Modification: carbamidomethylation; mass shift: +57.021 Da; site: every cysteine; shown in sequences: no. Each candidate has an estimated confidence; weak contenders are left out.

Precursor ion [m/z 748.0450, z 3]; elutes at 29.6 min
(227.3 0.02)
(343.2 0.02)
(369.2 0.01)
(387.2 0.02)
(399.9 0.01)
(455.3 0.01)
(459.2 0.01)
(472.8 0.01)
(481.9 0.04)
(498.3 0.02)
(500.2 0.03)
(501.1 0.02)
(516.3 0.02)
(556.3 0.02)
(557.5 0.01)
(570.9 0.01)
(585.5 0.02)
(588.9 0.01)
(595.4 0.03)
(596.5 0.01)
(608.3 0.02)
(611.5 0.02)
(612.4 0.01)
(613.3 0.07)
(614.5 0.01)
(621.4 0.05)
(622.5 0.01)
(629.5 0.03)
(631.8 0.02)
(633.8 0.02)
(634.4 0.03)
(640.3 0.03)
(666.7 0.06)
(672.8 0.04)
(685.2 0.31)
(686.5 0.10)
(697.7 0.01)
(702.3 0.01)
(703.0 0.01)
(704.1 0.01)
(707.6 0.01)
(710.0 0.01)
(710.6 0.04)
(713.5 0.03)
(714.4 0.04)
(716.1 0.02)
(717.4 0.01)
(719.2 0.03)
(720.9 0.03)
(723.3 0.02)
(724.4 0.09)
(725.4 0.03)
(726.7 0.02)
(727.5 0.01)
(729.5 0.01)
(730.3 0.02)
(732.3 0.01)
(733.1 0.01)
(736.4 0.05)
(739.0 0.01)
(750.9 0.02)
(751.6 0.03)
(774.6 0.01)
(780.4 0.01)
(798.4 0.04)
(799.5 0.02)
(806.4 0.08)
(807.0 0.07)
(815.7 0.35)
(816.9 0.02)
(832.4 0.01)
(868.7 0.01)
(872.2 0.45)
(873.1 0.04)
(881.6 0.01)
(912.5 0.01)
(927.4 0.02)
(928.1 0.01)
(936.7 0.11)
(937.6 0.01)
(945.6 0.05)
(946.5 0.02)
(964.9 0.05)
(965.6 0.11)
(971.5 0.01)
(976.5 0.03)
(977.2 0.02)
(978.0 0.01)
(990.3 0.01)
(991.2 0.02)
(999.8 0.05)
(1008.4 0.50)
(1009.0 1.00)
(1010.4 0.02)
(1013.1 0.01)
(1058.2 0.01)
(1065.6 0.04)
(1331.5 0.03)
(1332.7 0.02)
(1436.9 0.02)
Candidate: ILSGEIEPSTGNVFIPEHM(ox)R (prob. 99%)
Elemental formula: C98H156N26O32S
Calculated mass: 2241.1100 Da
Precursor mass error: +1.4 ppm
Explained intensity: 45%
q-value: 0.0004
Order not fixed by the main ion series: E7-V13, P16-R20
Fragment ions: {"685.2": "y5", "798.4": "y6", "945.6": "y7", "815.7": "y14^2", "872.2": "y15^2", "936.7": "y16^2", "964.9": "y17^2", "1008.4": "y18^2", "672.8": "y18^3", "500.2": "b5", "613.3": "b6", "806.4": "y14-H2O^2", "595.4": "b6-H2O", "724.4": "b7-H2O", "640.3": "b13-H2O^2", "596.5": "b6-H2O M+1", "614.5": "b6 M+1", "725.4": "b7-H2O M+1", "799.5": "y6 M+1", "946.5": "y7 M+1"}

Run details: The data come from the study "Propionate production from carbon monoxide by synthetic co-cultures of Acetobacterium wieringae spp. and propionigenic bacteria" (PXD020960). Species in the dataset: Acetobacterium wieringae and Anaerotignum neopropionicum DSM 3847. Protease for the digest: trypsin. Instrument used: LTQ Orbitrap. Fragmentation used: CID. Fragment masses are of low resolution, good to about 0.5 m/z.